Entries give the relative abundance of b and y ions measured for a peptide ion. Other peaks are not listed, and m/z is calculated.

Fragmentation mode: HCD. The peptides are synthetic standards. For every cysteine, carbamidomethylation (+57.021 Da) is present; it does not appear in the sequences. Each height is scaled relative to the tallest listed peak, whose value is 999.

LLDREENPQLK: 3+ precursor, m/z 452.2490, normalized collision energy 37
147.113|999 [y1]
227.175|159 [b2]
243.158|166 [y4^2+]
260.197|813 [y2]
300.179|19 [y5^2+]
342.202|13 [b3]
364.701|25 [y6^2+]
388.255|112 [y3]
485.308|722 [y4]
498.303|54 [b4]
507.272|254 [y8^2+]
564.786|485 [y9^2+]
599.351|156 [y5]
621.328|572 [y10^2+]
627.346|57 [b5]
728.394|197 [y6]
756.389|186 [b6]
857.436|50 [y7]
1095.543|106 [b9]
1128.564|11 [y9]

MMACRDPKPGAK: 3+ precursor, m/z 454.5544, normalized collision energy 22
147.113|23 [y1]
263.088|25 [b2]
299.190|999 [y6^2+]
334.125|8 [b3]
372.224|106 [y4]
383.146|16 [b6^2+]
495.720|10 [b8^2+]
500.319|15 [y5]
550.287|140 [y10^2+]
597.372|26 [y6]
608.275|22 [b11^2+]
615.808|108 [y11^2+]
765.284|535 [b6]

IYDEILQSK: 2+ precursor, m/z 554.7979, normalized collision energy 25
147.113|17 [y1]
234.145|93 [y2]
277.155|435 [b2]
294.689|1 [y5^2+]
359.211|1 [y6^2+]
362.203|123 [y3]
392.182|116 [b3]
416.724|4 [y7^2+]
475.287|213 [y4]
498.256|77 [y8^2+]
521.224|96 [b4]
588.372|127 [y5]
634.308|45 [b5]
717.414|145 [y6]
747.392|13 [b6]
832.441|999 [y7]
875.451|7 [b7]
962.483|1 [b8]
995.504|365 [y8]

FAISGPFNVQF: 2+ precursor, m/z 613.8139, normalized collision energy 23
166.086|999 [y1]
219.113|418 [b2]
294.145|723 [y2]
332.197|354 [b3]
393.213|159 [y3]
419.229|240 [b4]
476.250|140 [b5]
507.256|101 [y4]
573.303|59 [b6]
720.372|194 [b7]
751.377|187 [y6]
808.399|266 [y7]
834.414|681 [b8]
895.431|461 [y8]
933.483|901 [b9]
1008.515|97 [y9]
1061.542|694 [b10]
1079.552|32 [y10]

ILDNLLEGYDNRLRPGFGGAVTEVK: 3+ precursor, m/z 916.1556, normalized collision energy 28
147.113|415 [y1]
227.175|177 [b2]
246.181|502 [y2]
456.245|109 [b4]
800.950|388 [y15^2+]
843.452|112 [b14^2+]
858.463|132 [y16^2+]
907.488|286 [y9]
968.505|195 [y18^2+]
1033.027|283 [y19^2+]
1061.563|120 [y11]
1086.563|167 [b20^2+]
1089.569|177 [y20^2+]
1146.111|140 [y21^2+]
1186.621|246 [b22^2+]
1251.143|999 [b23^2+]
1260.646|432 [y23^2+]
1300.677|302 [b24^2+]
1317.188|246 [y24^2+]

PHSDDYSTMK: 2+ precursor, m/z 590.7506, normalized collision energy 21
147.113|78 [y1]
235.119|872 [b2]
278.153|42 [y2]
322.151|39 [b3]
379.201|16 [y3]
437.178|59 [b4]
542.224|999 [y9^2+]
552.205|155 [b5]
629.296|180 [y5]
744.323|50 [y6]
859.350|94 [y7]
903.348|43 [b8]
946.382|978 [y8]
1034.388|81 [b9]
1083.441|63 [y9]

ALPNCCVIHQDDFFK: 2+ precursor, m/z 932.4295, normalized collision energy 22
147.113|9 [y1]
185.128|4 [b2]
294.181|20 [y2]
441.250|26 [y3]
556.277|20 [y4]
671.304|8 [y5]
734.821|21 [y11^2+]
785.842|9 [b13^2+]
799.362|18 [y6]
815.354|9 [b7]
840.369|999 [y13^2+]
859.377|7 [b14^2+]
896.911|30 [y14^2+]
928.438|20 [b8]
936.421|48 [y7]
1049.505|22 [y8]
1065.497|16 [b9]
1193.555|8 [b10]
1308.582|25 [b11]
1308.604|25 [y10]
1423.609|31 [b12]
1468.635|16 [y11]
1570.678|6 [b13]
1582.678|8 [y12]
1679.730|18 [y13]
1717.746|7 [b14]